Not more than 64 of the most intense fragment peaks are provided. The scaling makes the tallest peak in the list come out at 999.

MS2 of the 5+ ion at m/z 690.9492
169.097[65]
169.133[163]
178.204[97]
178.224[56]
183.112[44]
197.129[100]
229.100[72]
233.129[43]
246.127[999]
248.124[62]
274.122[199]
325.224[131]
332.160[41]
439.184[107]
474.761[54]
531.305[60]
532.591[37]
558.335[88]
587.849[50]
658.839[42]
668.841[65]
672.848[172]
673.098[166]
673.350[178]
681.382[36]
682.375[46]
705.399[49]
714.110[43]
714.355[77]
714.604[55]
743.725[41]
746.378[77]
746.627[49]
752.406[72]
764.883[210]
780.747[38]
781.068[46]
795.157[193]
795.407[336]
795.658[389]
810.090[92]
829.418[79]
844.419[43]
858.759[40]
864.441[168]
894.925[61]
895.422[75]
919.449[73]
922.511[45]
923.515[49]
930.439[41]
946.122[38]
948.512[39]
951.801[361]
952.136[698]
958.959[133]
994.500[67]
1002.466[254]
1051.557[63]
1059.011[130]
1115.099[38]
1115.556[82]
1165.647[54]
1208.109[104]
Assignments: y5 558.335 | y6 +F 705.399 | y10++ 658.839 | y12++ +PD 764.883 | y14++ +ME 894.925 | y15++ +A 930.439 | y16++ +G 958.959 | y17++ +S 1002.466 | y18++ +I 1059.011 | y19++ +I 1115.556 | y21++ +GK 1208.109 | y24+++ +PEN[+0.9840] 919.449 | y25+++ +P 951.801 | y26+++ +K 994.500 | b2 +C[+57.0215]L 274.122 | a2 246.127 | int. PVK 325.224 | int. PPEN[+0.9840] 439.184 | y14++ M+1 895.422 | y25+++ M+1 952.136
Peptide call: C[+57.0215]LPVKPPEN[+0.9840]GKIISGAMEPDREYYFGQVVR - 80% / something unlisted - 20%
Measured neutral mass: 3449.710 Da

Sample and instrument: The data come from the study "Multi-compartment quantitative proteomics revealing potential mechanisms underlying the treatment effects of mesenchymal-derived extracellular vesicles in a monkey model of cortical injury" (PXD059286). Derived from Macaca mulatta. Conditions of this sample: material: depleted plasma; health: cortical injury of primary motor cortex; time: 14 days after injury (before second infusion). Protein cleavage by trypsin. Recorded with HCD fragmentation (instrument: Orbitrap Fusion Lumos).